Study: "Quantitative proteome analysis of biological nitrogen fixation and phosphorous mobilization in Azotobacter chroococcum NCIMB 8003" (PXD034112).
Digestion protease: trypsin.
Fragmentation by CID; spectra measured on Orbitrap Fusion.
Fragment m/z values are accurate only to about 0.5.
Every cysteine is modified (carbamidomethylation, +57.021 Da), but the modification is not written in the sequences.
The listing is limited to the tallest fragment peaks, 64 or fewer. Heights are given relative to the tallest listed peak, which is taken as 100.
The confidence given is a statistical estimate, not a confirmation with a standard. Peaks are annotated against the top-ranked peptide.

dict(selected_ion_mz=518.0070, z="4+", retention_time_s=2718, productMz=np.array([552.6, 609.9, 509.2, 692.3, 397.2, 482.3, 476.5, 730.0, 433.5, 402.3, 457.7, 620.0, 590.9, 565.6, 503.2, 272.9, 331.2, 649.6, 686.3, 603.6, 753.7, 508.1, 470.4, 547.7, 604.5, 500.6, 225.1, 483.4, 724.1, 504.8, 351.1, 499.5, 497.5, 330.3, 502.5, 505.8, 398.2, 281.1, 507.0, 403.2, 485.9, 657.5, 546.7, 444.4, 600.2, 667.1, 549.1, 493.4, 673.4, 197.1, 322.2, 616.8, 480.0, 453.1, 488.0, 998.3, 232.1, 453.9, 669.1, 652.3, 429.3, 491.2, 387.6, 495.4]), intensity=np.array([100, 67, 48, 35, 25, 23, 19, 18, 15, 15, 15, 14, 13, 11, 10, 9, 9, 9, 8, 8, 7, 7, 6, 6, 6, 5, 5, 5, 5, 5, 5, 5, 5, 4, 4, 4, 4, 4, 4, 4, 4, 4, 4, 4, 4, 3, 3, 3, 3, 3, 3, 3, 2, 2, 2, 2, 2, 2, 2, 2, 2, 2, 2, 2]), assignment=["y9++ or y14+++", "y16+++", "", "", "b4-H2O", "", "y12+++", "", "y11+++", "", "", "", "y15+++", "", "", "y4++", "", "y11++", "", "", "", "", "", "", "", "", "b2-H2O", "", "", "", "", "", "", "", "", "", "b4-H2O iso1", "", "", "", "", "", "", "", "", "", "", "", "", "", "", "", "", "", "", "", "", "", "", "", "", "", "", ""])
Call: ELGDIDEGHSEIDDLKQR (0.99)
Calculated mass: 2067.9709 Da | Error: +13.5 ppm | Bonds covered: 5 of 17